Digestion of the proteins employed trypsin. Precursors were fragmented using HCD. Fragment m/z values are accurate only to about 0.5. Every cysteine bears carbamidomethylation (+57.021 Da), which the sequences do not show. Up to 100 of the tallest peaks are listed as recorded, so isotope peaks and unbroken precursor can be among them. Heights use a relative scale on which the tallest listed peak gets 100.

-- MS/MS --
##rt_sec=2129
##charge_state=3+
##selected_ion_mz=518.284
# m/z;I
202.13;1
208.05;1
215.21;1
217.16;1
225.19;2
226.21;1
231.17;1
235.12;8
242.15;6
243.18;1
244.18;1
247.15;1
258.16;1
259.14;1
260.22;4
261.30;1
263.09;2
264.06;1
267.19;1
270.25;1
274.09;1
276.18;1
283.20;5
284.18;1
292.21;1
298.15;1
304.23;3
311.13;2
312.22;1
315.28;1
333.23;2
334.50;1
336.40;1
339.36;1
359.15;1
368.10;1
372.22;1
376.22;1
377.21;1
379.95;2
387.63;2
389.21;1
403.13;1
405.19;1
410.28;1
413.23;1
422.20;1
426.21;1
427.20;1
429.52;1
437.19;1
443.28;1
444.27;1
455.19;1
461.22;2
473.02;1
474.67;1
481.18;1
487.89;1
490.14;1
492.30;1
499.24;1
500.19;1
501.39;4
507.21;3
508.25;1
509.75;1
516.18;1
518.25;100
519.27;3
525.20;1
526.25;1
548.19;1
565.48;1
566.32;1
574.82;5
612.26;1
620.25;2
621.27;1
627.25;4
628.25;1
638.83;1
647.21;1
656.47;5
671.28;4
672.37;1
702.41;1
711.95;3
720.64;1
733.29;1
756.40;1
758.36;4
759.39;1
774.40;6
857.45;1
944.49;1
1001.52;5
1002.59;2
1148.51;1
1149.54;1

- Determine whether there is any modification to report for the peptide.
  No, nothing to report.

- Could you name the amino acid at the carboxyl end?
  Lysine, K.

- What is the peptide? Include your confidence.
  LQYFGSVSPIKGEK
Reliability: 0.99

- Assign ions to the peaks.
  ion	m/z
y4^2	231.17
b2	242.15
y2-H2O	258.16
y2	276.18
y3	333.23
y6^2	336.40
y7^2	379.95
b7-H2O^2	389.21
b3	405.19
y4-H2O	443.28
y4	461.22
y9^2	473.02
b9^2	490.14
y10-H2O^2	492.30
y10^2	501.39
y11^2	574.82
y12^2	656.47
y6	671.28
y6 iso1	672.37
y13^2	720.64
y7	758.36
y7 iso1	759.39
y8	857.45
y9	944.49
y10	1001.52
y10 iso1	1002.59
y11	1148.51
y11 iso1	1149.54